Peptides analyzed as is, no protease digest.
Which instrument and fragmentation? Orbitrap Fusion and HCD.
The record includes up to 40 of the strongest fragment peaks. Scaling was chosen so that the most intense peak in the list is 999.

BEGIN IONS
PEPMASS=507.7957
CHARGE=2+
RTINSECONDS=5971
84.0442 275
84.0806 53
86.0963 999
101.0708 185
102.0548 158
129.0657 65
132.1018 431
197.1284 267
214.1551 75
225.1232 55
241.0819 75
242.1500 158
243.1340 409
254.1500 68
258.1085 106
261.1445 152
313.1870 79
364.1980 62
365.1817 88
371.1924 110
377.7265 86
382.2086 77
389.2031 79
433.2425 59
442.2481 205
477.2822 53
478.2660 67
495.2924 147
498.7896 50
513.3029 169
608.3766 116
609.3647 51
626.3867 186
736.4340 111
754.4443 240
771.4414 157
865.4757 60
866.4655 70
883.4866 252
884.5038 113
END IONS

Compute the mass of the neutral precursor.
1013.577 Da. Working: subtract the proton mass 1.00728 from the m/z, then multiply by 2.

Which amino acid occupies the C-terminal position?
L/I (leucine or isoleucine).

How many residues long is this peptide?
9 residues.

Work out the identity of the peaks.
ion	m/z
y1	132.1018
y2	261.1445
y3	389.2031
b2	242.1500
b3	313.1870
b5	513.3029
b6	626.3867
b7	754.4443
b8	883.4866
y2-18	243.1340
y3-18	371.1924
b2-17	225.1232
b4-18	382.2086
b5-18	495.2924
b6-18	608.3766
b6-17	609.3647
b7-18	736.4340
b8-18	865.4757
b8-17	866.4655
a1	101.0708
a2	214.1551
p-18^2	498.7896
int QE	258.1085
immonium E-18	84.0442
immonium L/I	86.0963
immonium E	102.0548

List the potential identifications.
1) QLASLLQEI (confidence 0.99)

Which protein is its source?
Serine/threonine-protein kinase SMG1 (SMG1, Q96Q15), residues 2578 to 2586.